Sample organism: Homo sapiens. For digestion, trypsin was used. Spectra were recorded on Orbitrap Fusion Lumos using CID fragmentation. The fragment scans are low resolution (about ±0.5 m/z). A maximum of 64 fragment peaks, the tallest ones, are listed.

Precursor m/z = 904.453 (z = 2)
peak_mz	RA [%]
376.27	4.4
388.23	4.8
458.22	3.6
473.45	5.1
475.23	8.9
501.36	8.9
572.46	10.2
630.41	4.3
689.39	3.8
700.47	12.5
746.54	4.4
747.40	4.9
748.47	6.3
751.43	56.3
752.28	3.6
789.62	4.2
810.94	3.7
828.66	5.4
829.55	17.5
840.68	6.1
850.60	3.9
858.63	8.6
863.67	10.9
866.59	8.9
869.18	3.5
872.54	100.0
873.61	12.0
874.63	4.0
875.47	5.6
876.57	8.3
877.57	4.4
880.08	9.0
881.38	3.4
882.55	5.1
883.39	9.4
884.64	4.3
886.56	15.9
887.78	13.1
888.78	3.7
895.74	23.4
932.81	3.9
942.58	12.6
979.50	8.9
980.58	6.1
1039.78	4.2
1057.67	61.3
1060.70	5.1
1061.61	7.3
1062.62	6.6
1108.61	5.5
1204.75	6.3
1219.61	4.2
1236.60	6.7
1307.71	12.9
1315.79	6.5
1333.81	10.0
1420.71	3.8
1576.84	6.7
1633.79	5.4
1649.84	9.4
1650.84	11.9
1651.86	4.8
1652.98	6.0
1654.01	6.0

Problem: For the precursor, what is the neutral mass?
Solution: Subtract 1.00728 from the m/z and multiply the result by 2: 1806.891 Da.

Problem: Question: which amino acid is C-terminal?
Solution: R (arginine).

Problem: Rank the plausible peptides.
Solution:
  [TMT6plex]-GTLAQELDFENEGR: 0.99

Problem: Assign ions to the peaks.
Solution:
y(4) 475.23
y(6) 751.43
y(7) 866.59
y(8) 979.50
y(9) 1108.61
y(10) 1236.60
y(11) 1307.71
y(12) 1420.71
b(2) 388.23
b(3) 501.36
b(4) 572.46
b(5) 700.47
b(6) 829.55
b(7) 942.58
b(8) 1057.67
b(9) 1204.75
b(10) 1333.81
b(12) 1576.84
b(13) 1633.79
y(4)-NH3 458.22
y(10)-NH3 1219.61
b(8)-H2O 1039.78
b(10)-H2O 1315.79
a(3) 473.45
parent-H2O²⁺ 895.74
y(6) isotope 752.28
y(8) isotope 980.58

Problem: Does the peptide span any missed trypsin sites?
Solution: No missed sites.

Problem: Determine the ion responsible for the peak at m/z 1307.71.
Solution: The annotation at m/z 1307.71 is y(11), which stands for the last 11 residues (AQELDFENEGR), charge 1+.

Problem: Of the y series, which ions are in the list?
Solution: y4, y6, y7, y8, y9, y10, y11 and y12.

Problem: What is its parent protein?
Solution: Uncharacterized aarF domain-containing protein kinase 5 (ADCK5, Q3MIX3), residues 270 to 283.